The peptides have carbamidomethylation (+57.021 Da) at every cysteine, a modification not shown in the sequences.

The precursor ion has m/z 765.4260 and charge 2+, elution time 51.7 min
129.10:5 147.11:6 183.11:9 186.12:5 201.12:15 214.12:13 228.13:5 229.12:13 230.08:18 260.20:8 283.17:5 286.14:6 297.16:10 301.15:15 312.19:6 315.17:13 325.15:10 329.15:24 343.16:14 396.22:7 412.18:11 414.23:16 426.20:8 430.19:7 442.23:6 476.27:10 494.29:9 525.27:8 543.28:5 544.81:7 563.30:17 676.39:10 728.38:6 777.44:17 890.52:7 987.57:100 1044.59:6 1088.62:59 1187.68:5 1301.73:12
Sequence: LN(deam)GGVTPLTLSSELK
How sure: fairly confident
Next best: nothing close
Modifications: deamidation on N2 | Calculated mass: 1528.8348 Da | Precursor error: +1.7 ppm | Intensity explained: 82% | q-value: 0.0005 | Protein match: Soluble lytic murein transglycosylase SdpA (sdpA, A0A0H3C7P1) | Location: 665-679 | Order not fixed by the main ion series: L1-N2, S12-E13
Identified fragments:
129.10  y1-H2O
147.11  y1
201.12  a2
214.12  int GGV
229.12  b2
230.08  int N(deam)GG
260.20  y2
286.14  b3
312.19  int TPL
315.17  a4
325.15  b4-H2O
329.15  int N(deam)GGV
343.16  b4
414.23  a5
442.23  b5
476.27  y4
494.29  y9++
525.27  b6-H2O
543.28  b6
544.81  y10++
563.30  y5
676.39  y6
777.44  y7
890.52  y8
987.57  y9
1088.62  y10
1187.68  y11
1301.73  y13

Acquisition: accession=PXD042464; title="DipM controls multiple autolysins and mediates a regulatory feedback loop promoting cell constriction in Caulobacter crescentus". Sample source (organism): Caulobacter vibrioides. Sample conditions: strain: NA1000 derivative; material: cells; extract: anti-FLAG co-immunoprecipitation after formaldehyde crosslinking. Protease: trypsin. Peptides were fragmented with HCD and the spectra were recorded on Q Exactive Plus.